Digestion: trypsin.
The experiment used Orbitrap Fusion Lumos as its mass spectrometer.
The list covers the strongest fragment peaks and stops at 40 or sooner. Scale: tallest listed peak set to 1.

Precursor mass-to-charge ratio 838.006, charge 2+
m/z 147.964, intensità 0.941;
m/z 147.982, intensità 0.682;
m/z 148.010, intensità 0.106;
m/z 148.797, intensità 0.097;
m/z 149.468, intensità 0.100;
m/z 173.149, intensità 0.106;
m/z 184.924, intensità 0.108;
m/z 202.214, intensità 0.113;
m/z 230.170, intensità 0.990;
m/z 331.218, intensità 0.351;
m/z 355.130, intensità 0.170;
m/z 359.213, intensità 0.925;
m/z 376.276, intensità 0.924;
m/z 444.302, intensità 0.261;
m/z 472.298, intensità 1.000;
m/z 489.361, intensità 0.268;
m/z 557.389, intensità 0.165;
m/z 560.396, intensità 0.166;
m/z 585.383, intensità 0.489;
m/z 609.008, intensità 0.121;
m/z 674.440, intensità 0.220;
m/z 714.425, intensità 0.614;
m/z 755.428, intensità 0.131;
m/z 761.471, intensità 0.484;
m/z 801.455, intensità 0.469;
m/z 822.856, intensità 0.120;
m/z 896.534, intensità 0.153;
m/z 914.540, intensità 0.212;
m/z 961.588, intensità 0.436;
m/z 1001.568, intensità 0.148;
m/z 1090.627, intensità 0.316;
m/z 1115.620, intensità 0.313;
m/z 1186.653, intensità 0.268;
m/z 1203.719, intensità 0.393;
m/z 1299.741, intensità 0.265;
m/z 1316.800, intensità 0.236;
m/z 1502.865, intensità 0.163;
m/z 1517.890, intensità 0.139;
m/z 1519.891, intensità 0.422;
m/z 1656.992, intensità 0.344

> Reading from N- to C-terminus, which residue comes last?
Lysine, symbol K.

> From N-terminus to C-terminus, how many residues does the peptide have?
It has 11 residues.

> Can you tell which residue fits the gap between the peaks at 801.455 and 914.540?
A residue mass of 113.084, that of leucine or isoleucine (L/I), matches the observed gap of 113.085.

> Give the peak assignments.
230.170 intact tag, 331.218 a1, 359.213 b1, 376.276 y1, 444.302 a2, 472.298 b2, 489.361 y2, 557.389 a3, 560.396 y3, 585.383 b3, 674.440 y4, 714.425 b4, 761.471 y5, 801.455 b5, 896.534 b6-18, 914.540 b6, 961.588 y7, 1001.568 b7, 1090.627 y8, 1115.620 b8, 1186.653 b9, 1203.719 y9, 1299.741 b10, 1316.800 y10

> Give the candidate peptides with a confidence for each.
(tmt)-EIIESLSNAIK(tmt)
Assignment confidence: high
Runners-up: -

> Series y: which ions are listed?
y1, y2, y3, y4, y5, y7, y8, y9 and y10.

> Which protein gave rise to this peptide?
F-BAR domain only protein 2 (FCHO2, A0A8C0MEV7), residues 264 to 274.